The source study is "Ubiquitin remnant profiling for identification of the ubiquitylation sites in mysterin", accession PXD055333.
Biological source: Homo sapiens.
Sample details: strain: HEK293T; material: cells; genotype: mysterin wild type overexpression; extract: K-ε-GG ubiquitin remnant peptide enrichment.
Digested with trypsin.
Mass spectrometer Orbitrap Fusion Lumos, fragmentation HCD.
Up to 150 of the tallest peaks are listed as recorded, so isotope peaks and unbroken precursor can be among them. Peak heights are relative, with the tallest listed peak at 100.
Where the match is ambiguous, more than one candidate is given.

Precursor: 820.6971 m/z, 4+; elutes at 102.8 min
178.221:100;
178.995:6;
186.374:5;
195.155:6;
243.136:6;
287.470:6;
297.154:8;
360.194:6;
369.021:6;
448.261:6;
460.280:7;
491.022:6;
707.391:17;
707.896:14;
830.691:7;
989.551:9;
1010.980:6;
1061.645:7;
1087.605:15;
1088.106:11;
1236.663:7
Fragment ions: 460.280 y4 | 989.551 y17++ | 1087.605 y19++ | 243.136 b2 | 1088.106 y19++ M+1
Peptide candidates:
#1 LEVAAAPGTPAQPVAMSLSADK[+114.0429]FQVLLAELK | uncertain, 50%
#2 LEVAAAPGTPAQPVAMSLSADKFQVLLAELK[+114.0429] | outside chance, 10%
Localization is not certain.